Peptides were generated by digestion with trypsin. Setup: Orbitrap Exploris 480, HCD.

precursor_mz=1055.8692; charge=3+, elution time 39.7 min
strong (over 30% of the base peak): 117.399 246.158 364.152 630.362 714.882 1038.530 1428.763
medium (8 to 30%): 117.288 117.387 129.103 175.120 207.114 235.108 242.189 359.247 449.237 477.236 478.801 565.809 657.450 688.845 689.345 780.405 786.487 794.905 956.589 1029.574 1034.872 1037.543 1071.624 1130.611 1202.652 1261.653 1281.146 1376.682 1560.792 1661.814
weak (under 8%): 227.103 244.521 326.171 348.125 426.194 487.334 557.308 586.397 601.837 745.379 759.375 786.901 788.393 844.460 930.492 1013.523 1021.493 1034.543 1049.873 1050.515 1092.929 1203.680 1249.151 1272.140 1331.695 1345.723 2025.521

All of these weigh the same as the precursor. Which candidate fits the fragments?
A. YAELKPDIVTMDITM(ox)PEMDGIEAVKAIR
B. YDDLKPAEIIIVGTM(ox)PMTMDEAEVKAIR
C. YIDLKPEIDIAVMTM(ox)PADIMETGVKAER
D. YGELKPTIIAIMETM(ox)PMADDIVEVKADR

Answer: A, YAELKPDIVTMDITM(ox)PEMDGIEAVKAIR. b and y ions with a match: 27 for A, 5 for B, 1 for C and 1 for D.

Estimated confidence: 99%
Annotated peaks:
m/z 1428.76: y13
m/z 714.88: y13++
m/z 364.15: b3
m/z 956.59: y9
m/z 1029.57: b9
m/z 1281.15: y23++
m/z 477.24: b4
m/z 1034.87: precursor-CH4SO+++ isotope
m/z 1071.62: y10
m/z 1202.65: y11
m/z 786.49: y7
m/z 689.35: b12++ isotope
m/z 235.11: b2
m/z 1376.68: b12
m/z 688.85: b12++
m/z 175.12: y1
m/z 478.80: y9++
m/z 207.11: a2
m/z 565.81: b10++
m/z 1130.61: b10
m/z 242.19: internal LK
m/z 359.25: y3
m/z 657.45: y6
m/z 1261.65: b11
m/z 601.84: y11++
m/z 1049.87: precursor-H2O+++
m/z 1272.14: y23-H2O++
m/z 227.10: internal PE
m/z 1331.70: y12
m/z 1034.54: precursor-CH4SO+++
m/z 326.17: internal PDI
m/z 788.39: y14++
m/z 1249.15: y23-CH4SO++
m/z 348.13: internal TMD
m/z 930.49: b8
m/z 586.40: y5
m/z 487.33: y4
m/z 786.90: b14-H2O++
m/z 745.38: b13++